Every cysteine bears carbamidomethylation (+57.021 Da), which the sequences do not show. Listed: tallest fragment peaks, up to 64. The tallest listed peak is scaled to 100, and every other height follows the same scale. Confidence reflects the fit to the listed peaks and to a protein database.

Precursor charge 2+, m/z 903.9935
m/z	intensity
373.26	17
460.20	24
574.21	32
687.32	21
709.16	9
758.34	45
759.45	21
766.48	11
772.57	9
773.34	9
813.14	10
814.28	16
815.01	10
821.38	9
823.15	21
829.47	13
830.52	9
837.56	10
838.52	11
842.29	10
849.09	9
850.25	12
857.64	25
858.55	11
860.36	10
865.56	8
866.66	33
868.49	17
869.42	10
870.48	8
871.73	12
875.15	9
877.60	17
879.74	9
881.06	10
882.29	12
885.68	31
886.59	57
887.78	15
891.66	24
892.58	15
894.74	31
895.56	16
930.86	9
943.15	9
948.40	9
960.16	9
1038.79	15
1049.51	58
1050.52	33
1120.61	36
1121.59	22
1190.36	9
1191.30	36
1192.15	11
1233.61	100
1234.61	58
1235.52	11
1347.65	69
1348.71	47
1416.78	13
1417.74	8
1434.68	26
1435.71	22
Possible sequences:
1. DFQPVLHLVALNSPLSG 0.99
Mass error: +2.7 ppm | Share of listed intensity explained: 55% | Bond coverage: 8 of 16 | Organism: Homo sapiens | Residues whose order the peaks leave open: D1-Q3, P4-V9, L15-S16
Ion assignments: y4 373.26; y5 460.20; y6 574.21; y7 687.32; y8 758.34; y14 1416.78; b9 1049.51; b10 1120.61; b11 1233.61; b12 1347.65; b13 1434.68; b14²⁺ 766.48; b16²⁺ 866.66; y16-H2O²⁺ or b7 837.56; p-H2O²⁺ 894.74; y8 iso1 759.45; b9 iso1 1050.52; b10 iso1 1121.59; b11 iso1 1234.61; b12 iso1 1348.71; b13 iso1 1435.71

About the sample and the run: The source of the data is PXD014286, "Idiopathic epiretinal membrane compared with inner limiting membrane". The sample analysed here came from Homo sapiens. Conditions of this sample: material: epiretinal membrane; clinical group: idiopathic epiretinal membrane. Enzyme used for proteolysis: trypsin. MS/MS on Orbitrap Fusion, fragmentation by CID. Low-resolution MS/MS; allow 0.5 m/z on fragment masses.